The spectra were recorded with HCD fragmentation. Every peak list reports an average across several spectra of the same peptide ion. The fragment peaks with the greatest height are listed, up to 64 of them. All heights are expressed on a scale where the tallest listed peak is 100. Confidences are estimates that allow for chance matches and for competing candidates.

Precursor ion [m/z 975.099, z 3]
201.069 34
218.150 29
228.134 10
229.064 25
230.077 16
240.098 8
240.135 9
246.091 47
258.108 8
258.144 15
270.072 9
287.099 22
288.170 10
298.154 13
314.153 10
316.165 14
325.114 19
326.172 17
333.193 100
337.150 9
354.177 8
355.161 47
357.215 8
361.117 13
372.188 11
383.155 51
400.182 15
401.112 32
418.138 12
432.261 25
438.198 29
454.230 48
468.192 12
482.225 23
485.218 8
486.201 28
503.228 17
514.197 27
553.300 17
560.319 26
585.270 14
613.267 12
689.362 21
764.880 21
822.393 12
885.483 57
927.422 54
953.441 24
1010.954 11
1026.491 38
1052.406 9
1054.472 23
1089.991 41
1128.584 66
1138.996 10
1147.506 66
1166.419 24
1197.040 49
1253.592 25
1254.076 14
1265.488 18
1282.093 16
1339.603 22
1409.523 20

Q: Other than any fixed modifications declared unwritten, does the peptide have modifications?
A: Yes, the following: deamidation on N3 and deamidation on N16.

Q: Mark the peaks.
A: 333.193 (y2 +WK); 432.261 (y3 +V); 560.319 (y4 +Q); 689.362 (y5 +E); 885.483 (y7 +PV); 1128.584 (y9 +GW); 764.880 (y12 2+ +ERN[Deamidated]); 822.393 (y13 2+ +D); 953.441 (y15 2+ +FD); 1010.954 (y16 2+ +D); 1054.472 (y17 2+ +S); 1089.991 (y18 2+ +A); 1147.506 (y19 2+ +D); 1197.040 (y20 2+ +V); 1282.093 (y22 2+ +GL); 1339.603 (y23 2+ +N[Deamidated]); 246.091 (b2 +MN); 361.117 (b3 +N[Deamidated]); 418.138 (b4 +G); 316.165 (y2-NH3); 1138.996 (y19-NH3 2+); 229.064 (b2-NH3); 401.112 (b4-NH3); 514.197 (b5-NH3); 613.267 (b6-NH3); 228.134 (QV internal); 230.077 (NN[Deamidated] internal); 240.098 (EQ-H2O internal); 258.108 (EQ internal); 287.099 (NN[Deamidated]G internal); 326.172 (PVE internal); 400.182 (NN[Deamidated]GL internal); 454.230 (PVEQ internal); 553.300 (PVEQV internal)

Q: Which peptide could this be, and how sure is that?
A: MNN[Deamidated]GLVDASDFDDERN[Deamidated]GWPVEQVWK
Certainty: confident, 99%

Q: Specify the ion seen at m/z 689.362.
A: The identity of the m/z 689.362 peak is y5: the last 5 residues (EQVWK), charge 1+.